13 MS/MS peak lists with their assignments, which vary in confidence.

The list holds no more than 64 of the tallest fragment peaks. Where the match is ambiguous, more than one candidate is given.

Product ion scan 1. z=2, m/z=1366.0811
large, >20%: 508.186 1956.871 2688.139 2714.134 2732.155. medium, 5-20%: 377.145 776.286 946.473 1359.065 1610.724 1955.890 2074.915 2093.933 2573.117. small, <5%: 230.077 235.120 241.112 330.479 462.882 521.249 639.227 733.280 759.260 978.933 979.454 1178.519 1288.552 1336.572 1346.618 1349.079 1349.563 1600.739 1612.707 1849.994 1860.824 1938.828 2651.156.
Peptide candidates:
1) [Carbamyl]-DAFMMHPTFGSVTC[Carbamidomethyl]C[Carbamidomethyl]PTNIGTGMR (prob. 40%)
Fragment matches: y(5) at 521.25 | y(9) at 946.47 | y(18) at 1955.89 | y(23) at 2573.12 | b(2) at 230.08 | b(3) at 377.15 | b(4) at 508.19 | b(5) at 639.23 | b(6) at 776.29 | y(12)-18 at 1349.56 | y(19)-18 at 2074.92

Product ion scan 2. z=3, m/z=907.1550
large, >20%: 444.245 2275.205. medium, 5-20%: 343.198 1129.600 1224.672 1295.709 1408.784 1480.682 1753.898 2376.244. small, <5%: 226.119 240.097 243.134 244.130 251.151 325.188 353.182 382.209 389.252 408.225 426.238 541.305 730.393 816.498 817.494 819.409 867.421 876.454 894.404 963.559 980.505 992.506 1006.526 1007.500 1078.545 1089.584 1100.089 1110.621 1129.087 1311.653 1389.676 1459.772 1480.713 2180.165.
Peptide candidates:
1) VDKTPPAGATSEGVLANFFNSLLNKK via the M+1 peak (prob. 90%)
Matched intensity: 74%
Bond coverage: 10 of 25
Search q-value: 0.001
Fragment matches: y(3) at 389.25 | y(7) at 816.50 | y(8) at 963.56 | y(9) at 1110.62 | y(10) at 1224.67 | y(11) at 1295.71 | y(12) at 1408.78 | y(21)^2 at 1089.58 | y(22) at 2275.21 | y(23) at 2376.24 | b(3) at 343.20 | b(4) at 444.25 | b(5) at 541.31 | y(22)-18^2 at 1129.09 | y(22)-17^2 at 1129.60 | b(3)-18 at 325.19 | b(4)-18 at 426.24 | b(11)-18 at 1007.50 | int(PAG) at 226.12 | int(DK) at 244.13

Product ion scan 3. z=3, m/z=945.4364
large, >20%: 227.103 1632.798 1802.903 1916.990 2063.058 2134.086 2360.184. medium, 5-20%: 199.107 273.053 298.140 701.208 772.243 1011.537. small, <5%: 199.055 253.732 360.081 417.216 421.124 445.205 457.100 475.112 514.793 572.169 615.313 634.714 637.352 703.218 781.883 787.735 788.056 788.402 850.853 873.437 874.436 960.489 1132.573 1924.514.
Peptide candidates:
1) C[Pyro-carbamidomethyl]ESDPEAFIGIAC[Carbamidomethyl]EMIPLEVVC[Carbamidomethyl]RR (prob. 40%)
Fragment matches: y(13) at 1632.80 | y(14)^2 at 873.44 | y(15) at 1802.90 | y(17) at 2063.06 | y(18) at 2134.09 | y(20) at 2360.18 | b(2) at 273.05 | b(3) at 360.08 | b(4) at 475.11 | b(5) at 572.17 | b(6) at 701.21 | b(7) at 772.24 | y(8)-17 at 1011.54 | b(4)-18 at 457.10 | int(PE-28) at 199.11 | int(PE) at 227.10 | int(PEA) at 298.14 | int(PEAF) at 445.21 | int(PEAFIG) at 615.31

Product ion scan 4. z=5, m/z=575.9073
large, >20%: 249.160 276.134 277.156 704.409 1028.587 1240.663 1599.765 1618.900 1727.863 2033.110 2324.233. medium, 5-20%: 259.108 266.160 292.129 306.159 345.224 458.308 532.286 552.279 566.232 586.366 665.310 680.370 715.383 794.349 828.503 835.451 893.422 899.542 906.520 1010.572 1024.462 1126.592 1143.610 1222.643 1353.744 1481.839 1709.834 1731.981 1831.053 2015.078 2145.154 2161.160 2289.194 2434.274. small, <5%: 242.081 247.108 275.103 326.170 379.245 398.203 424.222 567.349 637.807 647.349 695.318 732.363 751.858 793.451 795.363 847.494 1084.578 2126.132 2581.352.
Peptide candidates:
1) YIFQYQSDVIHKIPN[Deamidated]EANKQIGLR (prob. 99%)
Matched intensity: 66%
Bond coverage: 18 of 23
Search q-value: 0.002
Fragment matches: y(3) at 345.22 | y(4) at 458.31 | y(5) at 586.37 | y(7) at 828.50 | y(8) at 899.54 | y(9) at 1028.59 | y(10) at 1143.61 | y(11) at 1240.66 | y(12) at 1353.74 | y(13) at 1481.84 | y(14) at 1618.90 | y(15) at 1731.98 | y(16) at 1831.05 | y(18) at 2033.11 | y(19) at 2161.16 | y(20) at 2324.23 | b(2) at 277.16 | b(3) at 424.22 | b(4) at 552.28 | y(9)-18 at 1010.57 | y(10)-17 at 1126.59 | y(11)-18 at 1222.64 | y(21)-18 at 2434.27 | y(22)-18 at 2581.35 | a(2) at 249.16 | int(HK) at 266.16 | int(FQ) at 276.13 | int(QY) at 292.13 | int(IPN[Deamidated]) at 326.17 | int(IHK) at 379.25

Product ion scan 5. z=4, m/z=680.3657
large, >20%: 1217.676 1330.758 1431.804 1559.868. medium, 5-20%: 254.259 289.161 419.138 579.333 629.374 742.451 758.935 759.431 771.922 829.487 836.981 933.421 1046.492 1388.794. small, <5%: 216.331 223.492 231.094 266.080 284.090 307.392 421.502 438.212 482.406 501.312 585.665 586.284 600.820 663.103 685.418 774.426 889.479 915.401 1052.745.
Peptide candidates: unassigned

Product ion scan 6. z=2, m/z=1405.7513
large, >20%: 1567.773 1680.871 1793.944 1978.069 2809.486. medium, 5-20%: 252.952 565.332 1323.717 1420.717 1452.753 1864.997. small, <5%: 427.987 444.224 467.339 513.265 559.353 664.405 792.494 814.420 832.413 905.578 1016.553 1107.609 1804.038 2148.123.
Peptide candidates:
1) MSLTSAAGILALLDESESDLKVFALSK via the M+1 peak (prob. 90%)
Matched intensity: 86%
Bond coverage: 11 of 26
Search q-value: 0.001
Fragment matches: y(5) at 565.33 | y(6) at 664.41 | y(7) at 792.49 | y(8) at 905.58 | y(12) at 1323.72 | y(13) at 1452.75 | y(14) at 1567.77 | y(15) at 1680.87 | y(16) at 1793.94 | y(17) at 1865.00 | y(18) at 1978.07 | b(9) at 832.41 | b(11) at 1016.55 | b(9)-18 at 814.42 | prec at 2809.49

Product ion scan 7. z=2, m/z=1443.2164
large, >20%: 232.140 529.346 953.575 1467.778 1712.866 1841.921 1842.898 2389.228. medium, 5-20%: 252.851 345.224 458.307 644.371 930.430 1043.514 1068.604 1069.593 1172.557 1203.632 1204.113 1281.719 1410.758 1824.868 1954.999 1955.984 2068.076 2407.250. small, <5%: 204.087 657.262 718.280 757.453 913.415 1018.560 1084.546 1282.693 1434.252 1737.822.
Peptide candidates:
1) AVSNGEC[Carbamidomethyl]VLIENMGENVDPVLDALIGR via the M+1 peak (prob. 99%)
Matched intensity: 70%
Bond coverage: 16 of 26
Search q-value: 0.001
Fragment matches: y(2) at 232.14 | y(3) at 345.22 | y(4) at 458.31 | y(5) at 529.35 | y(6) at 644.37 | y(7) at 757.45 | y(9) at 953.58 | y(10) at 1068.60 | y(12) at 1281.72 | y(13) at 1410.76 | y(14) at 1467.78 | y(16) at 1712.87 | y(17) at 1841.92 | y(18) at 1955.00 | y(19) at 2068.08 | b(7) at 718.28 | b(9) at 930.43 | b(10) at 1043.51 | b(11) at 1172.56 | y(17)-17 at 1824.87 | b(9)-17 at 913.42

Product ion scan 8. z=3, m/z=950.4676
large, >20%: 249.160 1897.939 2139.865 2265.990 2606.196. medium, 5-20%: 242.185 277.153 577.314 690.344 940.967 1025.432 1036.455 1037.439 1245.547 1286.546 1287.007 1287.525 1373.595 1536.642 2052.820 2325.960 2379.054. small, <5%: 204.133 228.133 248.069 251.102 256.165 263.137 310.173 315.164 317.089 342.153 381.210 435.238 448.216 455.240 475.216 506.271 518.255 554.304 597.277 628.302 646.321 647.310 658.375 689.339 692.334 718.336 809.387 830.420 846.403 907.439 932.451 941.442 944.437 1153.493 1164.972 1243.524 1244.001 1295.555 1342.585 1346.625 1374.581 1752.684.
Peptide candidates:
1) LKVQIPRPSQDNGNFQC[Carbamidomethyl]FAENAEGK via the M+2 peak (prob. 85%)
Matched intensity: 20%
Bond coverage: 8 of 24
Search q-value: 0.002
Fragment matches: y(2) at 204.13 | y(5) at 518.26 | y(7) at 718.34 | y(9) at 1025.43 | y(10) at 1153.49 | y(20) at 2265.99 | y(21) at 2379.05 | y(23) at 2606.20 | b(2) at 242.19 | y(3)-18 at 315.16 | y(22)-17^2 at 1245.55

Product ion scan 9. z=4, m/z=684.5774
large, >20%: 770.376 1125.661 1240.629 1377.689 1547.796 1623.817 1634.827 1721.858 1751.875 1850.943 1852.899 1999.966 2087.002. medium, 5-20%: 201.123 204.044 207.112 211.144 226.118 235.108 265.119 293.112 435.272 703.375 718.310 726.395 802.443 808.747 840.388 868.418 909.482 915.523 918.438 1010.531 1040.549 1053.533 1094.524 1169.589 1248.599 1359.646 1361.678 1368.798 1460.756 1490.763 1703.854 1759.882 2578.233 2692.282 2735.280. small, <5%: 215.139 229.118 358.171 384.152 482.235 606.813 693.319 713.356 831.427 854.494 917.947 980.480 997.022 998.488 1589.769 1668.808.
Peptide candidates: no reliable match

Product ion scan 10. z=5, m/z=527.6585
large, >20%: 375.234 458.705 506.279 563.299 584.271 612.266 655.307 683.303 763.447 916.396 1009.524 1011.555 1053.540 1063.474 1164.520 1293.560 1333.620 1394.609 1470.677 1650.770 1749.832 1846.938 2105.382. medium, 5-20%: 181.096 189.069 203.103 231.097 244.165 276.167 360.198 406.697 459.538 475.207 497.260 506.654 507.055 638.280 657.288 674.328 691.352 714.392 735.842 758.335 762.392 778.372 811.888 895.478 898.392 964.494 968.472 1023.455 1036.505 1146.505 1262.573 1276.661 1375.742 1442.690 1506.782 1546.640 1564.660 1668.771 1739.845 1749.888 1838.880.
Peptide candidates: no peptide assigned

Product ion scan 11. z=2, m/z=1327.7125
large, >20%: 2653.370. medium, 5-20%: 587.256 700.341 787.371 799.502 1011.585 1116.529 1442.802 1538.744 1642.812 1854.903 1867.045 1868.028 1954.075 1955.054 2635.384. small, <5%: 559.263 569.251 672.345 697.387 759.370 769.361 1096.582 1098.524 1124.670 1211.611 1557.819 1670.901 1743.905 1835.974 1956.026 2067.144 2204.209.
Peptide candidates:
1) YTGGAHISPVIDGNFLPDSPITLLR via the M+1 peak (prob. 90%)
Matched intensity: 46%
Bond coverage: 10 of 24
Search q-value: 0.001
Fragment matches: y(7) at 799.50 | y(9) at 1011.59 | y(10) at 1124.67 | y(13) at 1442.80 | y(14) at 1557.82 | y(15) at 1670.90 | y(17) at 1867.05 | y(18) at 1954.08 | y(19) at 2067.14 | y(20) at 2204.21 | b(6) at 587.26 | b(7) at 700.34 | b(8) at 787.37 | b(11) at 1096.58 | b(12) at 1211.61 | b(16) at 1642.81 | b(18) at 1854.90 | b(6)-18 at 569.25 | b(8)-18 at 769.36 | a(6) at 559.26 | a(7) at 672.35

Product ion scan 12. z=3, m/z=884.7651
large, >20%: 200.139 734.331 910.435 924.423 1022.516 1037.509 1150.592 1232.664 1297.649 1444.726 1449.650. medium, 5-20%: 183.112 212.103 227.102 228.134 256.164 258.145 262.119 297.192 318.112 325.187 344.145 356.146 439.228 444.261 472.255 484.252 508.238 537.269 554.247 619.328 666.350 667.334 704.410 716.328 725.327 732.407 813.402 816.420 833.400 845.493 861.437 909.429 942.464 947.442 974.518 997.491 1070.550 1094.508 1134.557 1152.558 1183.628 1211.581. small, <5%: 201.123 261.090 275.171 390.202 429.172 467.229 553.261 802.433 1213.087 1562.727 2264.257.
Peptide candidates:
1) QVLDDIFEKLPEEFNVPEMMAR via the M+2 peak (prob. 90%)
Matched intensity: 40%
Bond coverage: 9 of 21
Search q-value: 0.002
Fragment matches: y(4) at 508.24 | y(6) at 734.33 | y(7) at 833.40 | y(8) at 947.44 | y(9) at 1094.51 | y(12) at 1449.65 | y(12)^2 at 725.33 | y(13) at 1562.73 | y(15)^2 at 910.44 | b(2) at 228.13 | b(5)-18 at 553.26 | b(5)-17 at 554.25 | b(6)-18 at 666.35 | b(6)-17 at 667.33 | b(9)-18 at 1070.55 | b(10)-18 at 1183.63 | a(2) at 200.14 | int(LDD) at 344.15 | int(PEE) at 356.15 | int(IFE) at 390.20 | int(PEEFNV) at 716.33

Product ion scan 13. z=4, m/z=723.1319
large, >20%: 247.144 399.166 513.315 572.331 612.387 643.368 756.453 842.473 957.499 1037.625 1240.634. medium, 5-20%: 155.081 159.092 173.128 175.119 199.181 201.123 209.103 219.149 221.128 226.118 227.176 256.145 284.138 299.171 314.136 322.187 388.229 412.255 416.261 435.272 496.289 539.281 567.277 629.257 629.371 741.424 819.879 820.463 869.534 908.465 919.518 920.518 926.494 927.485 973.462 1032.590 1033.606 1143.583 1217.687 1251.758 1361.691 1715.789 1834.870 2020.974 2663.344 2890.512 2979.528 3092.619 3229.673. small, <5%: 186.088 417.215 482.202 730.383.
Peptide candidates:
1) FDGNKNYYDVVSHVITPAIIAHFIR (prob. 90%)
Matched intensity: 24%
Bond coverage: 8 of 24
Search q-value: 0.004
Peptide ends: one end was not made by the enzyme
Fragment matches: y(1) at 175.12 | y(3) at 435.27 | y(4) at 572.33 | y(5) at 643.37 | y(5)^2 at 322.19 | y(6) at 756.45 | y(7) at 869.53 | y(9) at 1037.63 | y(11) at 1251.76 | b(14)^2 at 819.88 | b(18) at 2020.97 | b(16)-18 at 1834.87

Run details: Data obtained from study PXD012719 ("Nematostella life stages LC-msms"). Sampled organism(s): Nematostella vectensis. Digest: trypsin. Run on Q Exactive. Note that fragments of known charge are reported as if singly charged.